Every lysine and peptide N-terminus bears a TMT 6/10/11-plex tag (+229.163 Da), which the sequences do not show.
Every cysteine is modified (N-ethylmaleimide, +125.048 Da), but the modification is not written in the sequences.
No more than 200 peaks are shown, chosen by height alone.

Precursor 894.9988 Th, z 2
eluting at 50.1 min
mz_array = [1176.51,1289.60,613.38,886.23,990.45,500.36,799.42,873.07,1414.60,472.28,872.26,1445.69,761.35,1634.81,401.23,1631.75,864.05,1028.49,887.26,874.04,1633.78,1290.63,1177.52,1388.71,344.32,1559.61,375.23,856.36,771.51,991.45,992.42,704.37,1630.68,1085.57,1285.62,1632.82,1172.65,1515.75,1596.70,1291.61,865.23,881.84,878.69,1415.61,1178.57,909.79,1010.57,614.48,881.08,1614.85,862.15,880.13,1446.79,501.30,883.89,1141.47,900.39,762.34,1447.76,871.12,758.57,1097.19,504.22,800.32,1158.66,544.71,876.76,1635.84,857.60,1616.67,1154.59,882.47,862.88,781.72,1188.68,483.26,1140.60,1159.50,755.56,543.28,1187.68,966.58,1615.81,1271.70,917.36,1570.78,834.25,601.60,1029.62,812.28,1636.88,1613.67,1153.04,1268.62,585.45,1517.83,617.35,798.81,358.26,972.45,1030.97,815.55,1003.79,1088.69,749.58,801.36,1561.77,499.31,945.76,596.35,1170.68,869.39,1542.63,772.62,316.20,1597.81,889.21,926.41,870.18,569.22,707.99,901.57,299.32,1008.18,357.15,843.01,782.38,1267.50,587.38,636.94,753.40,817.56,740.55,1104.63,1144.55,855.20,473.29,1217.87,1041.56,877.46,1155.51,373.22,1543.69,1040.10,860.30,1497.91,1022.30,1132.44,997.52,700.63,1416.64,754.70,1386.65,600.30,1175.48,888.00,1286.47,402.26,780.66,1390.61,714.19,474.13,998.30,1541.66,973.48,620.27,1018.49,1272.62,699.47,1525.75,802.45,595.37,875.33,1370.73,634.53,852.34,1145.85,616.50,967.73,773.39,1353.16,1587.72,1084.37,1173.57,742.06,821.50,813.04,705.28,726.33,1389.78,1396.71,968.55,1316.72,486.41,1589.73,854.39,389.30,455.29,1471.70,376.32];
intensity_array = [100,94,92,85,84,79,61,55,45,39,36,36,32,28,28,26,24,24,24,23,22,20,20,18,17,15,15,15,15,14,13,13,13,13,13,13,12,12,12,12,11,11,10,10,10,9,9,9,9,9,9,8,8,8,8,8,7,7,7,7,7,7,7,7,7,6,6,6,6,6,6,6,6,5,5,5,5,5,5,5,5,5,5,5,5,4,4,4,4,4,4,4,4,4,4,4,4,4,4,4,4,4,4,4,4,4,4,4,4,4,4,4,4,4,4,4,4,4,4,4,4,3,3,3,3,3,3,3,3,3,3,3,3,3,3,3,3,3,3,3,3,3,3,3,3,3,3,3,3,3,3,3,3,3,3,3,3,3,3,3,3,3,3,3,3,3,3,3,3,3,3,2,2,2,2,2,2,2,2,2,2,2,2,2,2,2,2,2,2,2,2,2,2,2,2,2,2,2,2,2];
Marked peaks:
y3: 375.23
y4: 504.22
y5: 617.35
y6: 704.37
y7: 761.35
y9: 990.45
y10: 1176.51
y11: 1289.60
y12: 1388.71
y13: 1445.69
b2: 401.23
b3: 500.36
b4: 613.38
b5: 799.42
b6: 900.39
b7: 1028.49
b8: 1085.57
b9: 1172.65
b10: 1285.62
b11: 1414.60
b12: 1515.75
b13: 1614.85
y3-H2O: 357.15
y5-NH3: 600.30
y9-H2O: 972.45
b3-NH3: 483.26
b4-H2O: 595.37
b4-NH3: 596.35
b5-NH3: 782.38
b6-H2O: 882.47
b7-H2O: 1010.57
b9-H2O: 1154.59
b10-NH3: 1268.62
b11-H2O: 1396.71
a1: 316.20
a2: 373.22
a3: 472.28
a5: 771.51
prec-H2O 2+: 886.23
y3 isotope: 376.32
b2 isotope: 402.26
b3 isotope: 501.30
b4 isotope: 614.48
y6 isotope: 705.28
y7 isotope: 762.34
b5 isotope: 800.32
b6 isotope: 901.57
y9 isotope: 991.45
b7 isotope: 1029.62
b9 isotope: 1173.57
y10 isotope: 1177.52
b10 isotope: 1286.47
y11 isotope: 1290.63
y12 isotope: 1389.78
b11 isotope: 1415.61
y13 isotope: 1446.79
b13 isotope: 1615.81
Sequence: NGVLWTQGSLETVR - 0.99
Mods: only the fixed ones; Monoisotopic mass: 1787.9733 Da; Mass error: +5.5 ppm; Matched intensity: 57%; From protein: Sialoadhesin (Siglec1, Q62230); Residues: 743-756; Precursor neutral mass: 1787.983 Da

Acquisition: The sample was obtained from Mus musculus. Cleavage enzyme: trypsin. Data were collected with CID fragmentation on LTQ Orbitrap Velos. Low-resolution MS/MS; allow 0.5 m/z on fragment masses.